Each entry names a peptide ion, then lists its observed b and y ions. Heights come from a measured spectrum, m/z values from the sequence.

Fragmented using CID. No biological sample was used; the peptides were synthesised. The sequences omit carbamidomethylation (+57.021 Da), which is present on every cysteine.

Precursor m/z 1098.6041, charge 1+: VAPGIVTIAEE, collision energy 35
438.271	4	b5
537.340	8	b6
562.272	2	y5
638.387	7	b7
661.340	3	y6
751.471	37	b8
822.508	22	b9
928.499	100	y9
951.551	40	b10

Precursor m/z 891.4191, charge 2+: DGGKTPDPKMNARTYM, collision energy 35
358.172	4	b4
459.220	13	b5
556.273	10	b6
570.270	2	y4
606.788	27	b12^2
641.308	2	y5
671.299	31	b7
684.838	1	b13^2
712.837	6	y12^2
735.362	1	b14^2
755.350	5	y6
768.352	2	b8
776.884	3	y13^2
805.395	3	y14^2
816.894	8	b15^2
833.906	50	y15^2
1027.488	2	b10
1111.539	100	y9
1141.531	1	b11
1226.566	1	y10
1323.618	21	y11
1424.666	5	y12

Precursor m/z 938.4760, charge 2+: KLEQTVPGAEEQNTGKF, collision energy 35
351.203	1	y3
371.229	2	b3
452.250	2	y4
499.287	2	b4
566.293	2	y5
600.335	2	b5
638.812	2	y12^2
655.833	3	b12^2
694.352	2	y6
699.404	36	b6
791.889	1	b15^2
823.394	5	y7
855.936	2	b16^2
924.515	2	b9
952.437	3	y8
1023.474	1	y9
1053.557	4	b10
1080.496	4	y10
1177.548	100	y11
1182.600	3	b11
1276.617	6	y12
1310.659	2	b12
1377.664	4	y13
1424.702	2	b13
1505.723	2	y14
1525.749	2	b14
1582.771	1	b15
1634.766	1	y15

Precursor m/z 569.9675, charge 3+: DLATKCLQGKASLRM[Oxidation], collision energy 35
229.118	19	b2
300.155	9	b3
361.205	3	y6^2
389.716	5	y7^2
401.203	5	b4
435.238	5	y3
453.745	3	y8^2
494.250	100	b9^2
510.287	22	y9^2
522.270	19	y4
529.298	17	b5
558.298	16	b10^2
590.302	26	y10^2
593.308	43	y5
637.332	2	b12^2
654.350	26	y11^2
689.329	3	b6
704.874	95	y12^2
721.403	5	y6
740.392	74	y13^2
771.925	5	b14^2
778.424	17	y7
802.413	5	b7
906.483	3	y8
930.471	5	b8
987.493	3	b9

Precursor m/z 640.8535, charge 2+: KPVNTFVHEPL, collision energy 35
226.155	2	b2
229.155	34	y2
325.223	1	b3
358.197	3	y3
439.266	2	b4
462.259	12	b8^2
495.256	6	y4
526.780	41	b9^2
528.280	1	y9^2
540.314	2	b5
575.306	14	b10^2
576.806	9	y10^2
594.325	3	y5
687.382	4	b6
741.393	3	y6
786.451	16	b7
842.441	2	y7
923.510	22	b8
956.484	5	y8
1052.552	100	b9
1055.552	5	y9
1152.605	5	y10

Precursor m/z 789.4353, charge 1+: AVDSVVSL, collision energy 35
286.140	6	b3
373.172	10	b4
417.271	2	y4
472.240	65	b5
504.303	2	y5
571.309	100	b6
619.330	3	y6
658.341	75	b7

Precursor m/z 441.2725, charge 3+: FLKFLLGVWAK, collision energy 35
147.113	7	y1
218.150	1	y2
252.152	2	y4^2
261.160	12	b2
268.665	2	b4^2
280.663	12	y5^2
325.207	8	b5^2
337.205	25	y6^2
381.749	58	b6^2
389.255	6	b3
393.747	3	y7^2
404.229	31	y3
410.260	10	b7^2
459.794	4	b8^2
467.281	2	y8^2
503.298	12	y4
531.329	34	y9^2
536.323	9	b4
560.319	100	y5
588.352	12	b10^2
649.407	33	b5
673.403	10	y6
762.491	7	b6
819.513	2	b7

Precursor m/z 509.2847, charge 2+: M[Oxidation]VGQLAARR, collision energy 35
175.119	100	y1
247.111	35	b2
304.133	12	b3
331.220	12	y2
357.722	12	y6^2
386.233	71	y7^2
402.257	24	y3
432.191	53	b4
435.767	18	y8^2
473.294	35	y4
545.275	24	b5
586.378	24	y5
616.312	12	b6
687.349	6	b7
714.437	6	y6
771.458	18	y7
843.451	88	b8

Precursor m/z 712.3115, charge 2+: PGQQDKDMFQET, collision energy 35
283.140	7	b3
327.664	3	b6^2
377.167	7	y3
385.177	3	b7^2
411.199	12	b4
507.216	3	y8^2
524.235	7	y4
526.226	30	b5
571.245	4	y9^2
588.261	18	b10^2
635.274	18	y10^2
652.782	100	b11^2
654.321	19	b6
655.276	14	y5
663.785	7	y11^2
769.348	14	b7
770.303	7	y6
898.398	14	y7
900.388	19	b8
1013.424	11	y8
1047.456	27	b9
1141.483	7	y9
1175.515	20	b10

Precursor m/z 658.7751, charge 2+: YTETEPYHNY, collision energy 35
265.118	10	b2
296.124	2	y2
347.153	1	y5^2
394.161	5	b3
433.183	6	y3
495.209	8	b4
526.720	4	y8^2
568.238	10	b9^2
577.243	5	y9^2
596.246	7	y4
624.251	29	b5
693.299	100	y5
721.304	1	b6
822.342	14	y6
884.367	2	b7
923.389	25	y7
1021.426	4	b8
1052.432	30	y8
1135.469	1	b9
1153.480	3	y9

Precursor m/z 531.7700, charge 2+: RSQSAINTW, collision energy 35
205.097	43	y1
306.145	35	y2
372.199	7	b3
379.201	2	b7^2
420.188	51	y3
429.725	51	b8^2
459.231	5	b4
604.309	4	y5
643.352	87	b6
691.341	5	y6
757.395	38	b7
858.443	100	b8

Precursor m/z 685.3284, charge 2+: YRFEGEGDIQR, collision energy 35
303.178	17	y2
320.172	9	b2
416.262	84	y3
467.240	2	b3
477.701	1	b8^2
531.289	2	y4
588.310	27	y5
596.283	27	b4
603.797	3	y10^2
653.304	4	b5
717.353	3	y6
774.374	39	y7
782.347	21	b6
839.368	3	b7
903.417	10	y8
954.395	100	b8
1050.485	31	y9
1067.479	9	b9
1195.538	13	b10

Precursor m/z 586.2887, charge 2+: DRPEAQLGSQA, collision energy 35
218.114	8	y2
272.135	17	b2
305.146	6	y3
362.167	17	y4
369.188	1	b3
405.709	3	b7^2
434.220	16	b8^2
475.251	28	y5
477.736	26	b9^2
498.231	9	b4
528.775	7	y10^2
541.765	100	b10^2
569.268	26	b5
603.310	9	y6
674.347	7	y7
697.326	47	b6
810.410	72	b7
867.432	25	b8
900.442	38	y9
954.464	28	b9

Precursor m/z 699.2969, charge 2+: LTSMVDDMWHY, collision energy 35
215.139	10	b2
302.171	6	b3
319.140	11	y2
433.212	9	b4
483.195	2	y7^2
505.219	22	y3
532.280	17	b5
548.715	3	y8^2
592.231	22	y9^2
608.760	24	b10^2
636.260	20	y4
642.755	11	y10^2
647.307	10	b6
751.287	25	y5
762.334	10	b7
866.314	100	y6
893.374	5	b8
965.382	71	y7
1079.454	5	b9
1096.423	18	y8
1183.455	77	y9
1216.513	2	b10
1284.502	5	y10